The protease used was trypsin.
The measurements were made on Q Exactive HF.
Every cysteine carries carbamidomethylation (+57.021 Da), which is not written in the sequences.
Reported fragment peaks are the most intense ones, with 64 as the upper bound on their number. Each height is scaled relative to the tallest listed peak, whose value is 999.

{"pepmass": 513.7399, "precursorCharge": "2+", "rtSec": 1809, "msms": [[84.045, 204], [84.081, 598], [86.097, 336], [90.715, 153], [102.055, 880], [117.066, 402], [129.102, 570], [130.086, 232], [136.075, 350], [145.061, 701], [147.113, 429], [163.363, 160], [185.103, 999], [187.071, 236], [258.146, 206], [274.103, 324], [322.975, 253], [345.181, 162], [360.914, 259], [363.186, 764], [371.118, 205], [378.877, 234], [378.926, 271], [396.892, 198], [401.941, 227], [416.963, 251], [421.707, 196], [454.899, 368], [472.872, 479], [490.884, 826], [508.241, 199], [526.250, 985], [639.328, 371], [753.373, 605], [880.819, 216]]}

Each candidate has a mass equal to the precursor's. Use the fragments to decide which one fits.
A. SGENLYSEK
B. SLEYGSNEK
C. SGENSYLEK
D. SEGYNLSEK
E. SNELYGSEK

Candidate A. Per candidate, the matched b and y ions number 7 for A, 1 for B, 5 for C, 4 for D and 2 for E.

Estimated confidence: confident, 99%
Explained peaks:
- immonium E-18, 84.045
- immonium K-17, 84.081
- immonium L/I, 86.097
- immonium E, 102.055
- a2, 117.066
- y1-18, 129.102
- y1-17, 130.086
- immonium Y, 136.075
- b2, 145.061
- y1, 147.113
- internal-GE, 187.071
- y2-18, 258.146
- b3, 274.103
- y3, 363.186
- b4-17, 371.118
- y4-18, 508.241
- y4, 526.250
- y5, 639.328
- y6, 753.373